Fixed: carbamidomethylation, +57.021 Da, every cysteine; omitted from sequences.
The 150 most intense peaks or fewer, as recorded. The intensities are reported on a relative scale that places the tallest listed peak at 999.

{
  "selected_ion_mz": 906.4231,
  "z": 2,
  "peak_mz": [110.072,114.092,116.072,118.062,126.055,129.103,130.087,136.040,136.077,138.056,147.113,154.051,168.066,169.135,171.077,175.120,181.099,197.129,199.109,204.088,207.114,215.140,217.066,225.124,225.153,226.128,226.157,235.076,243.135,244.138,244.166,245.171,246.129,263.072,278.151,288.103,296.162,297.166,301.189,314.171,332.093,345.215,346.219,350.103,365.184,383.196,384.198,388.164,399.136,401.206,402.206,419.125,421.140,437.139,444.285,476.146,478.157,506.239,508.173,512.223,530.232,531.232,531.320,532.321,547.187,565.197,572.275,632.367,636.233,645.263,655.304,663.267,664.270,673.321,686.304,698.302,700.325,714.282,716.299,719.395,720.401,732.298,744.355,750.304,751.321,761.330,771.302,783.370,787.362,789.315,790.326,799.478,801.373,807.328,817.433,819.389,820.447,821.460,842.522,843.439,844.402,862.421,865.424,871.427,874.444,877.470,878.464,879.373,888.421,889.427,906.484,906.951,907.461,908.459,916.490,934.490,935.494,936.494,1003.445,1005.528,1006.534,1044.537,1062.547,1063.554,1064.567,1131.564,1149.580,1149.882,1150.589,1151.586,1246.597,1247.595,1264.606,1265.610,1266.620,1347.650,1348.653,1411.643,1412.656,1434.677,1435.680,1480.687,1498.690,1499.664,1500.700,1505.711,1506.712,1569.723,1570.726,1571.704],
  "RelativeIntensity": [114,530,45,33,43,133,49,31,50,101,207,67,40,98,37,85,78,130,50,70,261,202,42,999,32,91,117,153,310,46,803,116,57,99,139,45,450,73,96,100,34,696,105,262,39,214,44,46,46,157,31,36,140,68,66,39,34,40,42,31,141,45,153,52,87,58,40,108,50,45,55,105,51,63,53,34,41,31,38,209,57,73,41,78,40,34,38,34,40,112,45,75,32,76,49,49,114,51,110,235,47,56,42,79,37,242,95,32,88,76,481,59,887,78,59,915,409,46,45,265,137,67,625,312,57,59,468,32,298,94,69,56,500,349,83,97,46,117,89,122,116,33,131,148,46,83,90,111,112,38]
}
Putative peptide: [+42.0106]-VTASM[+15.9949]DSGAGGTSTSVTPK (likely)
Neutral mass: 1810.832 Da
Assignments:
- a1, 114.09
- y1-H2O, 129.10
- y1-NH3, 130.09
- y1, 147.11
- internal TP-H2O, 181.10
- internal TP, 199.11
- a2, 215.14
- internal SM[+15.9949]-H2O, 217.07
- b2-H2O, 225.12
- b2-H2O iso1, 226.13
- y2-H2O, 226.16
- internal SM[+15.9949], 235.08
- b2, 243.14
- b2 iso1, 244.14
- y2, 244.17
- y2 iso1, 245.17
- internal M[+15.9949]D, 263.07
- b3-H2O, 296.16
- b3-H2O iso1, 297.17
- b3, 314.17
- internal SM[+15.9949]D-H2O, 332.09
- y3, 345.22
- y3 iso1, 346.22
- internal SM[+15.9949]D, 350.10
- b4-H2O, 383.20
- b4-H2O iso1, 384.20
- b4, 401.21
- b4 iso1, 402.21
- internal ASM[+15.9949]D, 421.14
- internal SM[+15.9949]DS, 437.14
- y4, 444.29
- b5-H2O, 530.23
- b5-H2O iso1, 531.23
- y5, 531.32
- y5 iso1, 532.32
- y6, 632.37
- b6-H2O, 645.26
- b6, 663.27
- b6 iso1, 664.27
- b7-CH4SO, 686.30
- y7, 719.40
- y7 iso1, 720.40
- b7-H2O, 732.30
- b7, 750.30
- b8-H2O, 789.32
- b8, 807.33
- y8, 820.45
- y9, 877.47
- y10-H2O, 916.49
- y10, 934.49
- y10 iso1, 935.49
- y10 iso2, 936.49
- y11, 1005.53
- y11 iso1, 1006.53
- y12-H2O, 1044.54
- y12, 1062.55
- y12 iso1, 1063.55
- y13-H2O, 1131.56
- y13, 1149.58
- y13 iso1, 1150.59
- y13 iso2, 1151.59
- y14-H2O, 1246.60
- y14-H2O iso1, 1247.60
- y14, 1264.61
- y14 iso1, 1265.61
- y14 iso2, 1266.62
- y15-CH4SO, 1347.65
- y15-CH4SO iso1, 1348.65
- y15, 1411.64
- y15 iso1, 1412.66
- y16-CH4SO, 1434.68
- y16-CH4SO iso1, 1435.68
- y16-H2O, 1480.69
- y16, 1498.69
- y17-CH4SO, 1505.71
- y17-CH4SO iso1, 1506.71
- y17, 1569.72
- y17 iso1, 1570.73

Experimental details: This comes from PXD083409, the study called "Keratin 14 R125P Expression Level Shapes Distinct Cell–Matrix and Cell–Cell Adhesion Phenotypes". This sample is of Homo sapiens origin. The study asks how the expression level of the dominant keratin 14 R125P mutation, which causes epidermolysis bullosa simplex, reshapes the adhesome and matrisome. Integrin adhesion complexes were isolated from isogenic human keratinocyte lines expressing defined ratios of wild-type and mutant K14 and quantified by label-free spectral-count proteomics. Cells grown 72 h, crosslinked with DTBP, lysed in RIPA, cell bodies washed off, adhesion complexes scraped, acetone-precipitated, in-gel trypsin digested; nanoLC-MS/MS (UltiMate 3000, Q Exactive HF, 60 min gradient), Mascot/Scaffold spectral counting. Enzymatic digestion was performed using trypsin. The mass spectrometer used for acquisition was Q Exactive HF.